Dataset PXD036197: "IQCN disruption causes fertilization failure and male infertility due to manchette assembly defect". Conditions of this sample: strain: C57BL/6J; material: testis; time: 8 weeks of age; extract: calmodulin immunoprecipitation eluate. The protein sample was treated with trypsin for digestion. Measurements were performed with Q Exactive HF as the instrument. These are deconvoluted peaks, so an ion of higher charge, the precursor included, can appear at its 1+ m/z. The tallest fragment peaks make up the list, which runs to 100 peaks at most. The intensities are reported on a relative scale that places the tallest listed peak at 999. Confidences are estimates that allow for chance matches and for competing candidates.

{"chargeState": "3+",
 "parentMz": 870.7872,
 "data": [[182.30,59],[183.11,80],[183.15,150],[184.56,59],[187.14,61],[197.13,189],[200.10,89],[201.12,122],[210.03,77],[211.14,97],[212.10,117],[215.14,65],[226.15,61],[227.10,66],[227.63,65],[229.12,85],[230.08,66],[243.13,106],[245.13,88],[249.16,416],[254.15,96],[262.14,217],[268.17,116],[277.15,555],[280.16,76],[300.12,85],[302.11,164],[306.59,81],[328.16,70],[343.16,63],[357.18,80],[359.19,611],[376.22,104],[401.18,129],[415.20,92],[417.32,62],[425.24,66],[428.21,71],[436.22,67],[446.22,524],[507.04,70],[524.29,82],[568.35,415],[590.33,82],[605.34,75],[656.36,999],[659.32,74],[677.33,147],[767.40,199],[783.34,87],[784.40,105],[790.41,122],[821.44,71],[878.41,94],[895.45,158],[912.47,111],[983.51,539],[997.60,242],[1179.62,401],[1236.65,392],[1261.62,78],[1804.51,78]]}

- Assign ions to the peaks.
  y2 (262.14), y3 (359.19), y4 (446.22), y6 (656.36), y8 (912.47), y9 (983.51), y11 (1179.62), y12 (1236.65), b2 (277.15), b3 (376.22), b5 (677.33), b6 (790.41), b10 (1261.62), y4-H2O (428.21), y7-NH3 (767.40), y8-NH3 (895.45), b5-H2O (659.32), a2 (249.16), internal-IS-H2O (183.11), internal-PI-CO (183.15), internal-PV (197.13), internal-AQ (200.10), internal-IS (201.12), internal-PI (211.14), internal-LE-CO (215.14), internal-DL (229.12), internal-ND (230.08), internal-LE (243.13), internal-GPV (254.15), internal-LGP (268.17), internal-SPD (300.12), internal-WD (302.11), internal-AQQ (328.16), internal-NDL (343.16), internal-LEN (357.18), internal-VWD (401.18), internal-WDL (415.20)

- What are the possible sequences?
  #1 IYVWDLLENDLGPVAQQPISPDK - high

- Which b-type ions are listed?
  b2, b3, b5, b6 and b10.

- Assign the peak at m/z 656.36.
  m/z 656.36, ion y6, the last 6 residues (PISPDK), charge 1+.